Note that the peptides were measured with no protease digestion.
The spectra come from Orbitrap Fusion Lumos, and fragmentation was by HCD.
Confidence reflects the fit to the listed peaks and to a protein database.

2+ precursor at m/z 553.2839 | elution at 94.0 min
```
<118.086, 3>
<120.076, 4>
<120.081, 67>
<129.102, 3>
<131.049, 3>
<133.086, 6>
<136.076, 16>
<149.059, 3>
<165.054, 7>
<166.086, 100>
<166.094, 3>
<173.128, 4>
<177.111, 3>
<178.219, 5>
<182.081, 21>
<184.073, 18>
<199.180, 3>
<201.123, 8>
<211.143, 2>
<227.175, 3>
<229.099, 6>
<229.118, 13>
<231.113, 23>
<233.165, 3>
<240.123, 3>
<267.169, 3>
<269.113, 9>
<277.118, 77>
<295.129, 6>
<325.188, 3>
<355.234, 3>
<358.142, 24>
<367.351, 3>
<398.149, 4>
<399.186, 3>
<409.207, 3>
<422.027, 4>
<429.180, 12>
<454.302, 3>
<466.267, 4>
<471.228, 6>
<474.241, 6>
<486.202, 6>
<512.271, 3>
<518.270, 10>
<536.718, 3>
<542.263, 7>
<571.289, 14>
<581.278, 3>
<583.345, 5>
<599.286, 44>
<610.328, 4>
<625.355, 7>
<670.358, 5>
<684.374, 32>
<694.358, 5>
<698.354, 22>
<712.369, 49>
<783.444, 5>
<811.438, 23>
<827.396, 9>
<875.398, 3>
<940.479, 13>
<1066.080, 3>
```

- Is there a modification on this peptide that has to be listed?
  Negative.

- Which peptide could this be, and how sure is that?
  LPMEAGLVEF (confident, 99%)

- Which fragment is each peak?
  120.081 is imm(F), 166.086 is y1, 201.123 is internal VE-CO, 211.143 is b2, 229.099 is internal PM, 229.118 is internal VE, 277.118 is y2-H2O, 295.129 is y2, 358.142 is internal PME, 429.180 is internal PMEA, 471.228 is b4, 486.202 is internal PMEAG, 542.263 is b5, 571.289 is a6, 581.278 is b6-H2O, 599.286 is b6, 684.374 is a7, 694.358 is b7-H2O, 712.369 is b7, 783.444 is a8, 811.438 is b8, 940.479 is b9

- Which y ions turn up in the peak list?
  y1 and y2.

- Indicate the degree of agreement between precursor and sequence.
  Calc. m/z 553.2835, error +0.6 ppm.

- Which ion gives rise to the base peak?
  m/z 166.086 is due to y1, that is, the last residue (F), charge 1+.

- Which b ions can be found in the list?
  b2, b4, b5, b6, b7, b8 and b9.